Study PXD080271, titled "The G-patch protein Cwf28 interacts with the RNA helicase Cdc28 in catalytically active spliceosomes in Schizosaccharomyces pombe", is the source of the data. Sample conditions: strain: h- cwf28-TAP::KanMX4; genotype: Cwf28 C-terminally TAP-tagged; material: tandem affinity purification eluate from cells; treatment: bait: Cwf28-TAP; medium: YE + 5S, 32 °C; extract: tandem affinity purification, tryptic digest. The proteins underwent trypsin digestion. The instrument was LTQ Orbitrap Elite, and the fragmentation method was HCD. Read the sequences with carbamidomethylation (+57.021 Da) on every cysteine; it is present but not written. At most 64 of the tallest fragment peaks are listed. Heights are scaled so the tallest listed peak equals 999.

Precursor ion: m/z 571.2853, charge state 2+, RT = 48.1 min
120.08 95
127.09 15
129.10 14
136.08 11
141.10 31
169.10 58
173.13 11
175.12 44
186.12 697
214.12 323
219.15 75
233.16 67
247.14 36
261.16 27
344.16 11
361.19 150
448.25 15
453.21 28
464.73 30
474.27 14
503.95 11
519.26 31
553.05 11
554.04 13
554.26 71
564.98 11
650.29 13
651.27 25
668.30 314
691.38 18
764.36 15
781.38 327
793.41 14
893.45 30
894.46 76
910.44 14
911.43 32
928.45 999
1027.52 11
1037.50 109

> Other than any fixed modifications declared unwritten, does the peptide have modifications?
No, none to report.

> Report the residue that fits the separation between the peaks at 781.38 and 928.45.
The interval measures 147.07 and matches phenylalanine (F), residue mass 147.07.

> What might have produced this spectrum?
NVFINTYDR - 0.99

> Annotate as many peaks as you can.
120.08 imm. F; 136.08 imm. Y; 175.12 y1; 186.12 a2; 214.12 b2; 219.15 int. VF-CO; 233.16 int. FI-CO; 247.14 int. VF; 261.16 int. FI; 344.16 b3-NH3; 361.19 b3; 453.21 y3; 464.73 y7++; 474.27 b4; 554.26 y4; 650.29 y5-H2O; 651.27 y5-NH3; 668.30 y5; 764.36 y6-NH3; 781.38 y6; 910.44 y7-H2O; 911.43 y7-NH3; 928.45 y7; 1027.52 y8